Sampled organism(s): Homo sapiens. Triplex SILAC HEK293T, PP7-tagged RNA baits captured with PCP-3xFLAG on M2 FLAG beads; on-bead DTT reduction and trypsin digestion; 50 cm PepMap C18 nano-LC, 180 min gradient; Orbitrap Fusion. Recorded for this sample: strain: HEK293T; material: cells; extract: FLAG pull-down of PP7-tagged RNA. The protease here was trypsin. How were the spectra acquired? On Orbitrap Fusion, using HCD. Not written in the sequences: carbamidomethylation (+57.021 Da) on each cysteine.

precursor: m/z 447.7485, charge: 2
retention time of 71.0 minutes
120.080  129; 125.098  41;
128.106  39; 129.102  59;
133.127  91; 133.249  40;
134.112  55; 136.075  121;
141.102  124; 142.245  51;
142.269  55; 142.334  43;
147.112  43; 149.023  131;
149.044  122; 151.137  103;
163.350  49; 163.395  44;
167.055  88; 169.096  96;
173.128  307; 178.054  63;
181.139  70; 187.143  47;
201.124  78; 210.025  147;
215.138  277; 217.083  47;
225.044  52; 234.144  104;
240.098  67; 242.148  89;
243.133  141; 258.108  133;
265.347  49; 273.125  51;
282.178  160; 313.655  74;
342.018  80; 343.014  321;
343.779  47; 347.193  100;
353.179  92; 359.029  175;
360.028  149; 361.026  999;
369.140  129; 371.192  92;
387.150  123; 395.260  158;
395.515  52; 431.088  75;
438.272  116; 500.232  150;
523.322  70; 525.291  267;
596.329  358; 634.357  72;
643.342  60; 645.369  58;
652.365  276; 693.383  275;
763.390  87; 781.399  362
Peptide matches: {"LEEQLMK(+4.03)": 0.99}
Chemical formula: C38H63[2H]4N9O13S; Mass error: -0.6 ppm; Intensity explained: 30%; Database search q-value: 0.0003; Stretches of unproven order: none
Peak labels:
120.080  129 (unassigned); 125.098  41 (unassigned);
128.106  39 (unassigned); 129.102  59 (unassigned);
133.127  91 (y1-H2O); 133.249  40 (unassigned);
134.112  55 (y1-NH3); 136.075  121 (unassigned);
141.102  124 (unassigned); 142.245  51 (unassigned);
142.269  55 (unassigned); 142.334  43 (unassigned);
147.112  43 (unassigned); 149.023  131 (unassigned);
149.044  122 (unassigned); 151.137  103 (y1);
163.350  49 (unassigned); 163.395  44 (unassigned);
167.055  88 (unassigned); 169.096  96 (unassigned);
173.128  307 (unassigned); 178.054  63 (unassigned);
181.139  70 (unassigned); 187.143  47 (unassigned);
201.124  78 (unassigned); 210.025  147 (unassigned);
215.138  277 (a2); 217.083  47 (unassigned);
225.044  52 (unassigned); 234.144  104 (unassigned);
240.098  67 (unassigned); 242.148  89 (unassigned);
243.133  141 (b2); 258.108  133 (unassigned);
265.347  49 (unassigned); 273.125  51 (unassigned);
282.178  160 (y2); 313.655  74 (unassigned);
342.018  80 (unassigned); 343.014  321 (unassigned);
343.779  47 (unassigned); 347.193  100 (unassigned);
353.179  92 (internal EQL-H2O); 359.029  175 (unassigned);
360.028  149 (unassigned); 361.026  999 (unassigned);
369.140  129 (internal EEQ-H2O); 371.192  92 (internal EQL);
387.150  123 (internal EEQ); 395.260  158 (y3);
395.515  52 (unassigned); 431.088  75 (unassigned);
438.272  116 (unassigned); 500.232  150 (b4);
523.322  70 (y4); 525.291  267 (unassigned);
596.329  358 (unassigned); 634.357  72 (y5-H2O);
643.342  60 (unassigned); 645.369  58 (unassigned);
652.365  276 (y5); 693.383  275 (unassigned);
763.390  87 (y6-H2O); 781.399  362 (y6)